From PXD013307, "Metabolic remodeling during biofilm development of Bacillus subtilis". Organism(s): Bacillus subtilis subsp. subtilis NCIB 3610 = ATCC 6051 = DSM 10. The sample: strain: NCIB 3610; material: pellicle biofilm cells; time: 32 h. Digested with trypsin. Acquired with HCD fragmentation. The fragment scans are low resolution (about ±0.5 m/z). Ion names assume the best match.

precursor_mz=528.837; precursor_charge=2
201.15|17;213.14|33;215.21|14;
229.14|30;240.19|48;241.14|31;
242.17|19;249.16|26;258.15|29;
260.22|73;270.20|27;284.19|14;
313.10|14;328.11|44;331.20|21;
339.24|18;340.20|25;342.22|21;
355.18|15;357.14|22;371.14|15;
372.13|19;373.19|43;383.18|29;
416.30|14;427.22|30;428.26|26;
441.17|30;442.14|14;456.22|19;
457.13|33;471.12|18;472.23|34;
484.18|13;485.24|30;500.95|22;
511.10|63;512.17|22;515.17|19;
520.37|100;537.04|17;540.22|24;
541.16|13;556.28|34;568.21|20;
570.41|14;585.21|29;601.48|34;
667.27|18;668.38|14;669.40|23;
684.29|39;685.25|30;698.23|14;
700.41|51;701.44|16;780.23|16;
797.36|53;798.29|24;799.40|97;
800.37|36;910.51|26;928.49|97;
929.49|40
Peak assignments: 258.15: b2 | 260.22: y2 | 340.20: b3-NH3 | 355.18: y3-H2O | 357.14: b3 | 373.19: y3 | 456.22: b4 | 472.23: y4 | 568.21: b5-NH3 | 585.21: b5 | 601.48: y5 | 667.27: b6-NH3 | 684.29: b6 | 700.41: y6 | 701.44: y6 isotope | 797.36: b7 | 798.29: b7 isotope | 799.40: y7 | 800.37: y7 isotope | 910.51: b8 | 928.49: y8 | 929.49: y8 isotope
Candidate sequences:
1. KEVVEVLIK	99%
PTMs: none; Explained intensity: 44%; Backbone bonds with an ion: 8 of 8; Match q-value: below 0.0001; Protein match: Sulfate adenylyltransferase (sat, O34764); Protein positions: 363-371; Protein's organism: Bacillus subtilis; Observed mass: 1055.659 Da; Residues whose order the peaks leave open: none